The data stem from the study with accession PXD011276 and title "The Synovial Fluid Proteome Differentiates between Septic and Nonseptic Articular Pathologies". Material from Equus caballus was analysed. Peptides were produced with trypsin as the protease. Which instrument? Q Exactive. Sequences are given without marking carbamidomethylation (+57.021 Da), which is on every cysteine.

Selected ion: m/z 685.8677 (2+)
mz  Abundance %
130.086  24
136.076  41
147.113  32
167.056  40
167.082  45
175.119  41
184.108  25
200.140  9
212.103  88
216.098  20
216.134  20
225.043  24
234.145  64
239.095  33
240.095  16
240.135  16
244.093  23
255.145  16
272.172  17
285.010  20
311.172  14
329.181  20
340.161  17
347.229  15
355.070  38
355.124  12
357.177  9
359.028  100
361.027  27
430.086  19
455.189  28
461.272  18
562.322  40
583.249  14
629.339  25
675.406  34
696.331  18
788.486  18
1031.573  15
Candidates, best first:
* PNQDQILTNISK (99%)
Modified residues: none; Monoisotopic mass: 1369.7201 Da; Matched intensity: 51%; Bonds covered: 10 of 11; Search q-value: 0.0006; Order not fixed by the main ion series: P1-N2
Marked peaks: 130.09 (y1-NH3), 147.11 (y1), 184.11 (a2), 212.10 (b2), 216.10 (int. TN), 216.13 (y2-H2O), 234.15 (y2), 244.09 (int. QD), 311.17 (int. LTN-H2O), 329.18 (int. LTN), 340.16 (b3), 347.23 (y3), 357.18 (int. DQI), 455.19 (b4), 461.27 (y4), 562.32 (y5), 583.25 (b5), 675.41 (y6), 696.33 (b6), 788.49 (y7), 1031.57 (y9)